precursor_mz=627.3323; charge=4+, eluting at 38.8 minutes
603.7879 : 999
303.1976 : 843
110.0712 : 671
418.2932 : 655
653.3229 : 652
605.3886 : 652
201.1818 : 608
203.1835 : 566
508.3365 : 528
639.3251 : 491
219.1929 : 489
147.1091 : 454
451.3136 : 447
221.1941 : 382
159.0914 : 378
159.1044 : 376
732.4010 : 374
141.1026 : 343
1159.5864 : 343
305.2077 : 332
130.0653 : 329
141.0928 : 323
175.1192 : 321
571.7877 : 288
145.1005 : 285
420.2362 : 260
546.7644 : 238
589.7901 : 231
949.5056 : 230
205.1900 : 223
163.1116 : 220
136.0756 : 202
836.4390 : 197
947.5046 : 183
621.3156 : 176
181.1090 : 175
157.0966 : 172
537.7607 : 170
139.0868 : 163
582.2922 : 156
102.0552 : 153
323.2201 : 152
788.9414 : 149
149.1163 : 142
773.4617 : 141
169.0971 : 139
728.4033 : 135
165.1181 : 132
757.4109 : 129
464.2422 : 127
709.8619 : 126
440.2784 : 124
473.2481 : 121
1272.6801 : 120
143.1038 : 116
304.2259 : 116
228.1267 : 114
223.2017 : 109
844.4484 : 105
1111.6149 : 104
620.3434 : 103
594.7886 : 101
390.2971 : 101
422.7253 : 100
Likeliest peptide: [+304.2054]-DVTHSTM[+15.9949]NVLWEPAPGK[+304.2054]
Posterior probability: 99%
Cleavages seen: 11 of 16; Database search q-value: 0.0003; Measured neutral mass: 2505.300 Da; Residues the ladder does not order: V2-H4, W11-A14
Ions assigned:
* 102.0552 = imm E
* 110.0712 = imm H
* 159.0914 = imm W
* 303.1976 = y3²⁺
* 420.2362 = b1
* 422.7253 = b5²⁺
* 451.3136 = y1
* 464.2422 = b6-H2O²⁺
* 473.2481 = b6²⁺
* 508.3365 = y2
* 537.7607 = b7-H2O²⁺
* 546.7644 = b7²⁺
* 603.7879 = b8²⁺
* 605.3886 = y3
* 653.3229 = b9²⁺
* 709.8619 = b10²⁺
* 757.4109 = b4
* 844.4484 = b5

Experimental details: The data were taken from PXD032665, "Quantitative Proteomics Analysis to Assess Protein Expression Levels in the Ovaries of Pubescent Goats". The sample was sourced from Capra hircus. Experimental condition: strain: Anhui white goat; material: ovary; itraq mix: prepubertal and pubertal ovaries. For digestion, trypsin was used. Data were collected on Q Exactive HF.